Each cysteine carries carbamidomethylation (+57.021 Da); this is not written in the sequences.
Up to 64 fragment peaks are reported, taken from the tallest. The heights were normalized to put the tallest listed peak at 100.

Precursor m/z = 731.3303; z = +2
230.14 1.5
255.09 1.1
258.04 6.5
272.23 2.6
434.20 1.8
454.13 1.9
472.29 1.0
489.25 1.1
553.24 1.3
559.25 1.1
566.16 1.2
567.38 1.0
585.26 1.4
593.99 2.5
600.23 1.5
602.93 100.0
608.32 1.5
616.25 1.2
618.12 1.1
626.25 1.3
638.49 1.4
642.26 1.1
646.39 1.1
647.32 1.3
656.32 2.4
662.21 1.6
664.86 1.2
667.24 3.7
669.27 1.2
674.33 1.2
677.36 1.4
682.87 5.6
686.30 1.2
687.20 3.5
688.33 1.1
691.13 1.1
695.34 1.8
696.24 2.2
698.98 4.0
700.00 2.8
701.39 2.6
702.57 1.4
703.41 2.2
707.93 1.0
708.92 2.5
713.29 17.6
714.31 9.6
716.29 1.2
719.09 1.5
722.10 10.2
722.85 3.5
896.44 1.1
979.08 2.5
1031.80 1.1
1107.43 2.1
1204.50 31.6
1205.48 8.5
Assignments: 1107.43 -> y(11), 1204.50 -> y(12), 602.93 -> y(12) 2+, 682.87 -> y(13) 2+, 258.04 -> b(2), 722.10 -> prec-H2O 2+, 1205.48 -> y(12) isotope
Best hit: PCPPNSFSSAGGQR
Probability correct: 0.85
Close rivals: none of these (confidence 0.15)
Chemical formula: C60H92N20O21S
Explained intensity: 60%
Cleavages seen: 3 of 13
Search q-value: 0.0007
Neutral mass: 1460.646 Da
Peptide ends: one end was not made by the enzyme

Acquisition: Experimental condition: run type: standard; material: synthetic tryptic peptide pool. The instrument in this experiment was Orbitrap Fusion ETD; ions were fragmented by CID. Fragment tolerance: 0.5 m/z. Origin: chemical peptide synthesis.